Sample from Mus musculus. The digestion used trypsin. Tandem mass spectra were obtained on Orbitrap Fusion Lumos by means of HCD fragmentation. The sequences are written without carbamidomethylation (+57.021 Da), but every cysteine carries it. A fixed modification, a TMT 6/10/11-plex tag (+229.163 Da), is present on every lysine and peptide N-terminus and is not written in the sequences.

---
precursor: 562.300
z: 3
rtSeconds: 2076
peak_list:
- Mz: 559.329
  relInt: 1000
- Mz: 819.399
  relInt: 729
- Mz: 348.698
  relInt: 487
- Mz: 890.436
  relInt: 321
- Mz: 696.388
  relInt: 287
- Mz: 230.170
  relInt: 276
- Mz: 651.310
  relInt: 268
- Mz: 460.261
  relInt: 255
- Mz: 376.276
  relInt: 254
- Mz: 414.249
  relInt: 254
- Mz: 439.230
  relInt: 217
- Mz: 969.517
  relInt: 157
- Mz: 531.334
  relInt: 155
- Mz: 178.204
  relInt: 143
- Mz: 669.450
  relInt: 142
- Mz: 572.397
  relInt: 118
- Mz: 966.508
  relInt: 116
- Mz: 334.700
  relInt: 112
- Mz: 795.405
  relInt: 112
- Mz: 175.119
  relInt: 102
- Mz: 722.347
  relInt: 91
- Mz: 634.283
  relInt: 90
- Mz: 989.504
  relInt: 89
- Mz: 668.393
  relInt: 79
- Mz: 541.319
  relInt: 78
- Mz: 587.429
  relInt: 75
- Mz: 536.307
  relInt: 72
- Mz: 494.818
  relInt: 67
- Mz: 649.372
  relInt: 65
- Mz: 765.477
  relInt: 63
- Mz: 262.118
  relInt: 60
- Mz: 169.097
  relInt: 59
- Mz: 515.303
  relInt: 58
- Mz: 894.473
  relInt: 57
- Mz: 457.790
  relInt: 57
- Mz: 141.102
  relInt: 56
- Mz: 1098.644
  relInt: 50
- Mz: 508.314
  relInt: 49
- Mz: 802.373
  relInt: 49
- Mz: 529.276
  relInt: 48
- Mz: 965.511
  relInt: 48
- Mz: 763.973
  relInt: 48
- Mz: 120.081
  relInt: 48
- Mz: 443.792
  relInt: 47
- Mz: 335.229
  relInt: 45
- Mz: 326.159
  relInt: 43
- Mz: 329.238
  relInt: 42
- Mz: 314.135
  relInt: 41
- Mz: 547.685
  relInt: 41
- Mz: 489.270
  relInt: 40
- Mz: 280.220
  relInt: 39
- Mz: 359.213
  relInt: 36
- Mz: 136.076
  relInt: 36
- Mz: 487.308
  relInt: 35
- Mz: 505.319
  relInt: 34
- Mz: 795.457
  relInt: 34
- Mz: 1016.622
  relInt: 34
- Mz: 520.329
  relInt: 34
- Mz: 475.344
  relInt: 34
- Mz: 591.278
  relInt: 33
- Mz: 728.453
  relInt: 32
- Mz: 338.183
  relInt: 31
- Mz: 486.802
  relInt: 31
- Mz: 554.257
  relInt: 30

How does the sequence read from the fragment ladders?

Given a precursor m/z of 562.300 and a charge of 3+, the neutral mass equals 1683.878 Da.

Starting from water plus a proton (19.018), the y series reads from the C-terminus:
y1 175.119: +156.101 = R
y2 338.183: +163.064 = Y
y3 439.230: +101.047 = T
y4 554.257: +115.027 = D
y5 651.310: +97.053 = P
y6 722.347: +71.037 = A
y7 819.399: +97.052 = P
y8 890.436: +71.037 = A
y9 989.504: +99.068 = V
From: last y ion; to: whole peptide (MH+); difference: 695.38 = a gap, not read here

b series, reading in from the N-terminus, initial value a proton (1.007):
b1 359.213: +358.206 = E with the terminal +229.16
b2 460.261: +101.048 = T
b3 559.329: +99.068 = V
b4 696.388: +137.059 = H
b5 795.457: +99.069 = V

The sequence assigned to this spectrum is ETVHVAPAPDTYR, and its computed mass is 1683.878 Da.

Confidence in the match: 0.99
Peak labels: imm. Y 136.08, internal AP-CO 141.10, internal AP 169.10, y1 175.12, whole tag 230.17, internal PDT 314.14, y5(2+) 326.16, y2 338.18, b4(2+) 348.70, b1 359.21, y3 439.23, b2 460.26, a3 531.33, b3-H2O 541.32, y4 554.26, b3 559.33, y5-NH3 634.28, y5 651.31, a4 668.39, b4 696.39, y6 722.35, b5 795.46, y7-NH3 802.37, y7 819.40, y8 890.44, y9 989.50